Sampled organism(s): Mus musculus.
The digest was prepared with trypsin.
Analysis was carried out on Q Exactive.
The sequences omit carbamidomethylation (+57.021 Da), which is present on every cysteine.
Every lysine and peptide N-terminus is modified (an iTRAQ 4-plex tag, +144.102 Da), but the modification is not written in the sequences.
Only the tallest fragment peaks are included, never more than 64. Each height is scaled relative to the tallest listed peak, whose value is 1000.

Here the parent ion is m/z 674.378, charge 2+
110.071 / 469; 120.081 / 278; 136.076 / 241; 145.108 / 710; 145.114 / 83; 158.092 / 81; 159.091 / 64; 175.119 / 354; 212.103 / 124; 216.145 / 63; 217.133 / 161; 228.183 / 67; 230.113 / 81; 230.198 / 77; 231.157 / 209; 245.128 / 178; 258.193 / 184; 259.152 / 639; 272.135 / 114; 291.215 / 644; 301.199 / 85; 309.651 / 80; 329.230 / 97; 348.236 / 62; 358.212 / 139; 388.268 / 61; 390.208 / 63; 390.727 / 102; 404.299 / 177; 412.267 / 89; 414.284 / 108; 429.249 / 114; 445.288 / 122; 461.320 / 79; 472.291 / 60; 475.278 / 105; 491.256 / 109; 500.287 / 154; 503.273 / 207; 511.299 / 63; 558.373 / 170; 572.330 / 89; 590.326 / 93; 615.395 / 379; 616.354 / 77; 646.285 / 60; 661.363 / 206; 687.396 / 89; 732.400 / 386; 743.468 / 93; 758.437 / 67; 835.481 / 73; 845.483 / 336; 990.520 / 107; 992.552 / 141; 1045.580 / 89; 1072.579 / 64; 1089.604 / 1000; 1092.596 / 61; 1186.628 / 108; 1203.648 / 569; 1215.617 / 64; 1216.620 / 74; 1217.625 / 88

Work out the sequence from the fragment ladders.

The precursor ion at m/z 674.378 carries charge 2+, so its neutral mass is 1346.741 Da.

Start at 19.018 (water plus a proton) and follow the y series from the C-terminus:
y1 175.119: +156.101 = R
y3 390.208: +215.089 = a gap that may be N + T, or Q + S (this step gives no order)
y4 491.256: +101.048 = T
y5 590.326: +99.070 = V
y6 661.363: +71.037 = A
y7 732.400: +71.037 = A
y8 845.483: +113.083 = L/I
y9 992.552: +147.069 = F
y10 1089.604: +97.052 = P
From: last y ion; to: whole peptide (MH+); difference: 258.14 = N with the terminal +144.10

b-ion ladder, read starting at the N-terminus, from a single proton (1.007):
b1 259.152: +258.145 = N with the terminal +144.10
b3 503.273: +244.121 = a gap that may be F + P, or L/I + M (this step gives no order)
b4 616.354: +113.081 = L/I
b5 687.396: +71.042 = A
b6 758.437: +71.041 = A

These singly charged ions give only part of the sequence: NPFLAAVT[gap 215.089]R. L = Leu or Ile.

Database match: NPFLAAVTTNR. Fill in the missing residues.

Gap 215.089 -> TN (215.091)
Peptide mass: 1346.743 Da (calculated).

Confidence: high
Interpreted peaks: 175.119 is y1 +R, 390.208 is y3 +TN, 491.256 is y4 +T, 590.326 is y5 +V, 661.363 is y6 +A, 732.400 is y7 +A, 845.483 is y8 +L, 992.552 is y9 +F, 1089.604 is y10 +P, 259.152 is b1 +N, 503.273 is b3 +PF, 616.354 is b4 +L, 687.396 is b5 +A, 758.437 is b6 +A, 158.092 is y1-NH3, 272.135 is y2-NH3, 1072.579 is y10-NH3, 231.157 is a1, 475.278 is a3, 217.133 is int. PF-CO, 245.128 is int. PF, 358.212 is int. PFL, 429.249 is int. PFLA, 500.287 is int. PFLAA, 120.081 is imm(F), 145.108 is tag ion